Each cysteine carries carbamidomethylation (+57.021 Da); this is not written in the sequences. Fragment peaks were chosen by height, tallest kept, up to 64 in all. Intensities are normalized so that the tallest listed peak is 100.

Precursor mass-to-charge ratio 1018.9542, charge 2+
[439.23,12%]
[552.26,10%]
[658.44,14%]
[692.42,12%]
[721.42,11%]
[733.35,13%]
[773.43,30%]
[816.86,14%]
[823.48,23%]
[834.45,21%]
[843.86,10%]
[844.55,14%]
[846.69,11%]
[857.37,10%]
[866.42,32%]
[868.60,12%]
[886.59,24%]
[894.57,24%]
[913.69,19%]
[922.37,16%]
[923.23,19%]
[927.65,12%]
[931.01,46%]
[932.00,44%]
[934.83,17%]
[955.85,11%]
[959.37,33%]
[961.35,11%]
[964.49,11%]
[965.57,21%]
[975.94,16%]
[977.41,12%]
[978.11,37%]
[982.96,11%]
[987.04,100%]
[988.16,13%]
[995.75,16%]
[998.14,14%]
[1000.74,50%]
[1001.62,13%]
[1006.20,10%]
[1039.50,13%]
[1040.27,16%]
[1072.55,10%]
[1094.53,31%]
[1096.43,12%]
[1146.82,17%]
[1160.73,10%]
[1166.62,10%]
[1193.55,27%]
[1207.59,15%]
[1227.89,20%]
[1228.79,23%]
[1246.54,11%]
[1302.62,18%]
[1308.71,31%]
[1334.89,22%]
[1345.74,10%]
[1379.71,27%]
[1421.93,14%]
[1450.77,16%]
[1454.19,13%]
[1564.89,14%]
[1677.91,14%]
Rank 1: M[Oxidation]PDLNAADVEAAMRMVEGT 99%
Mods: oxidation on M1 | Elemental formula: C82H137N23O31S3 | Calculated monoisotopic mass: 2035.9013 Da | Observed mass: 2035.894 Da | Order taken from the database: M1-D3, R14-V16
Annotation: 658.44 -> b6, 692.42 -> y6, 823.48 -> y7, 844.55 -> b8, 866.42 -> b16++, 894.57 -> y8, 931.01 -> b17++, 959.37 -> b18++, 965.57 -> y9, 1072.55 -> b10, 1094.53 -> y10, 1193.55 -> y11, 1308.71 -> y12, 1345.74 -> b13, 1379.71 -> y13, 1450.77 -> y14, 1564.89 -> y15, 1677.91 -> y16

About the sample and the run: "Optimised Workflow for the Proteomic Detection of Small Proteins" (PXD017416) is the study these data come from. The sample comes from Bacillus subtilis subsp. subtilis str. 168. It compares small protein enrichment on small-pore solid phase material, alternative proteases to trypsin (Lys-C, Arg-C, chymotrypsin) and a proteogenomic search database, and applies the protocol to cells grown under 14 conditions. Recorded for this sample: strain: 168 trp+; material: cells (intracellular proteins); extract: Lys-C digest; method: LTQ Orbitrap Elite, CID. The digesting enzyme was trypsin. The fragments were produced by CID. Low-resolution MS/MS; allow 0.5 m/z on fragment masses.